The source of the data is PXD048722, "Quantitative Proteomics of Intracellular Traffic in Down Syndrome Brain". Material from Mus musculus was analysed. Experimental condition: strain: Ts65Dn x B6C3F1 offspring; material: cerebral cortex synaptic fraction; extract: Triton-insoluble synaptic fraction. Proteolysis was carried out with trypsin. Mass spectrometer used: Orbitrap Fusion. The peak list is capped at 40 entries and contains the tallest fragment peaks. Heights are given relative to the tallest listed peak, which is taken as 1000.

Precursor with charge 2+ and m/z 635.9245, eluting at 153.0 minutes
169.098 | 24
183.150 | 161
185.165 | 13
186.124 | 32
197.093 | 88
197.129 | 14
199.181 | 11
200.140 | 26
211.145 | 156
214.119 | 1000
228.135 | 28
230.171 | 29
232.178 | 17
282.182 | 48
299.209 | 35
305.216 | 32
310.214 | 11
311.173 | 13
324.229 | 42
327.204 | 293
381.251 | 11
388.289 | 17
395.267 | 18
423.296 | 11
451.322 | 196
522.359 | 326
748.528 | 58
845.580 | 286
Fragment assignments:
y1+ +K(+304.21)	451.322
y2+ +A	522.359
y4+ +LI	748.528
y5+ +P	845.580
y5++	423.296
b2+ +VN	214.119
b3+ +I	327.204
b2-NH3+	197.093
a2+	186.124
a3+	299.209
internal PL-CO	183.150
internal VP	197.129
internal NI-CO	200.140
internal PL	211.145
internal NI	228.135
internal IVP	310.214
internal PLI	324.229
internal PLIA	395.267
cleaved tag	305.216
Sequence: VNIVPLIAK(+304.21)
Reliability: 80%
Runners-up: VNIVPILAK(+304.21) [20%]
I/L variants: identical fragment masses.
Precursor neutral mass: 1269.834 Da